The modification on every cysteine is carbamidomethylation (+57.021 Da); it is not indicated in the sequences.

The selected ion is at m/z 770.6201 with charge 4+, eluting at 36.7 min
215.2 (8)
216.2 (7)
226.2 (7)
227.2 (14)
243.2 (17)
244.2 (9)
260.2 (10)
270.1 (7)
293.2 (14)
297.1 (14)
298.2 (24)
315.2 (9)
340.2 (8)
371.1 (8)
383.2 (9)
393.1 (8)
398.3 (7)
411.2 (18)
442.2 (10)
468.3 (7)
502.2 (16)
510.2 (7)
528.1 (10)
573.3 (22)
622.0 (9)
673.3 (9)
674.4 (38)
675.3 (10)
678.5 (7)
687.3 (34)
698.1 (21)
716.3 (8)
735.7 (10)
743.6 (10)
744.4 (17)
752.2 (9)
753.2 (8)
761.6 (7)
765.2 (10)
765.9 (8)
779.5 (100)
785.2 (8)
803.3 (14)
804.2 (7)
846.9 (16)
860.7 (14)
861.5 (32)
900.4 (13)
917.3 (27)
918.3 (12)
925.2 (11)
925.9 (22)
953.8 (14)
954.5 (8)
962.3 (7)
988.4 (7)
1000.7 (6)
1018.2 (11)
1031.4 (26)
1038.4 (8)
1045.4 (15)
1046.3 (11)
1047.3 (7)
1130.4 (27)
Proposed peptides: {"KWNEDNGRPFEIAYEGQGANETANQLK": "99%"}
Monoisotopic mass: 3078.4431 Da | Error: +2.6 ppm | Share of listed intensity explained: 54% | Precursor neutral mass: 3078.451 Da
Marked peaks: 215.2 b3++ | 260.2 y2 | 297.1 b2-H2O | 315.2 b2 | 371.1 y3-NH3 | 411.2 b3-H2O | 502.2 y4 | 573.3 y5 | 674.4 y6 | 675.3 y6 isotope | 687.3 b11++ | 698.1 b18+++ | 765.2 y21+++ | 779.5 b13++ | 785.2 y7-H2O | 803.3 y7 | 804.2 y7 isotope | 900.4 y8-NH3 | 917.3 y8 | 925.9 b15++ | 953.8 b16++ | 988.4 y9 | 1018.2 b17++ | 1031.4 y19-H2O++ | 1045.4 y10 | 1046.3 y10 isotope

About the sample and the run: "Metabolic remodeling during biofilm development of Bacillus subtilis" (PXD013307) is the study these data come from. Sampled organism(s): Bacillus subtilis subsp. subtilis NCIB 3610 = ATCC 6051 = DSM 10. Sample details: strain: NCIB 3610; material: pellicle biofilm cells; time: 32 h. Proteins were cut into peptides with trypsin. Fragmentation used: HCD. Expect fragment mass errors of up to 0.5 m/z.